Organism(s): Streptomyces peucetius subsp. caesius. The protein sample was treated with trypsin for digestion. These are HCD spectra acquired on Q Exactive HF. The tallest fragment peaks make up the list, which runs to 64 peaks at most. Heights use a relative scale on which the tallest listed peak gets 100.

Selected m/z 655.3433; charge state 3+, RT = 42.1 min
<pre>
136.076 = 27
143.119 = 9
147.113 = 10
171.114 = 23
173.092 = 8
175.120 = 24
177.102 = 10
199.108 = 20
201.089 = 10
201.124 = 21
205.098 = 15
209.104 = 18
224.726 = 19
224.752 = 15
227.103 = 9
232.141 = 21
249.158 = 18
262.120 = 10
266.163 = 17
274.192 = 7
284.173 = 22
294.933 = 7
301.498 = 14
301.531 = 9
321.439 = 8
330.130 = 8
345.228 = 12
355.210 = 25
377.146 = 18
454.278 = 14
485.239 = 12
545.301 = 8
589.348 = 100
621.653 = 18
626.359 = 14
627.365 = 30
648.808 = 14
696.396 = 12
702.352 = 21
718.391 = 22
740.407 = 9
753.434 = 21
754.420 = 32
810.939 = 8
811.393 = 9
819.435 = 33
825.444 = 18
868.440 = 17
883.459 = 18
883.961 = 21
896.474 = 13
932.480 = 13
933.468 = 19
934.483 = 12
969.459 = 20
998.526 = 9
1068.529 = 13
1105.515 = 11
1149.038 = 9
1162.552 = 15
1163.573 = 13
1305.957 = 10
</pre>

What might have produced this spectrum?
TPEEVRAEGVAEELVAHK
Confidence: very high

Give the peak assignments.
147.11 y1, 284.17 y2, 355.21 y3, 454.28 y4, 696.40 y6, 825.44 y7, 896.47 y8, 754.42 y14^2, 883.46 y16^2, 199.11 b2, 969.46 b9, 485.24 b9^2, 1068.53 b10, 266.16 y2-H2O, 171.11 a2, 330.13 internal AEE, 883.96 y16^2 isotope
Looks chimeric with: FGGDNTEPFLGR [z=2] - 175.12 y1, 205.10 b2, 232.14 y2, 262.12 b3, 377.15 b4, 589.35 y5, 718.39 y6, 819.44 y7, 1162.55 y11